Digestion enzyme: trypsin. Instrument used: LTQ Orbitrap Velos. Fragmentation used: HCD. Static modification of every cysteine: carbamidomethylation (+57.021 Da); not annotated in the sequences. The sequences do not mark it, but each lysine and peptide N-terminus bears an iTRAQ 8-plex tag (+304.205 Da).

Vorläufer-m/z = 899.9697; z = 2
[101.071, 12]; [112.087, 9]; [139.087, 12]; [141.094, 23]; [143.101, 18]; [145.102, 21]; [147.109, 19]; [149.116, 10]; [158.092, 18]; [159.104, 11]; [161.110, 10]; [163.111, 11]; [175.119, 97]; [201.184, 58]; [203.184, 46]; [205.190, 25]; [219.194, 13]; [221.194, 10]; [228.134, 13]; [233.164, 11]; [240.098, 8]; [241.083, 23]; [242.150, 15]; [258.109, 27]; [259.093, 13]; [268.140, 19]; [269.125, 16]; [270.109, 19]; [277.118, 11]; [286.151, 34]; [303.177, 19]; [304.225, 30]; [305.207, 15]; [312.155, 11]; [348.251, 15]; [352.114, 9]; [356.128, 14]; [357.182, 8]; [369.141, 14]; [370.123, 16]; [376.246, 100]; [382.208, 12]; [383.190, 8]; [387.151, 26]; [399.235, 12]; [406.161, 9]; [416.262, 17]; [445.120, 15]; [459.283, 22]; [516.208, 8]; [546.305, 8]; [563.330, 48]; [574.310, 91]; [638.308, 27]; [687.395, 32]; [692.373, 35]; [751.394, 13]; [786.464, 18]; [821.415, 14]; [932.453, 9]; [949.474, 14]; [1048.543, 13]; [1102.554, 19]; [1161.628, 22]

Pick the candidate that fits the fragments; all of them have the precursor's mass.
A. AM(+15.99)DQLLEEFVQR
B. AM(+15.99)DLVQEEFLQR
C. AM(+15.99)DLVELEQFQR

AM(+15.99)DLVQEEFLQR, option B.

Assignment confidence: 99%
Fragment annotation: {"Imm-Q": 101.071, "Imm-R-NH3": 112.087, "y1-NH3": 158.092, "y1": 175.119, "y2-NH3": 286.151, "y2": 303.177, "cleaved tag": 305.207, "a1": 348.251, "int(VQE)": 357.182, "int(QEE-H2O)": 369.141, "b1": 376.246, "int(QEE)": 387.151, "y3-NH3": 399.235, "int(EEF)": 406.161, "y3": 416.262, "b2-CH4SO": 459.283, "y4-NH3": 546.305, "y4": 563.330, "b3-CH4SO": 574.310, "b3": 638.308, "b4-CH4SO": 687.395, "y5": 692.373, "b4": 751.394, "b5-CH4SO": 786.464, "y6": 821.415, "y7-NH3": 932.453, "y7": 949.474, "y8": 1048.543, "y9": 1161.628}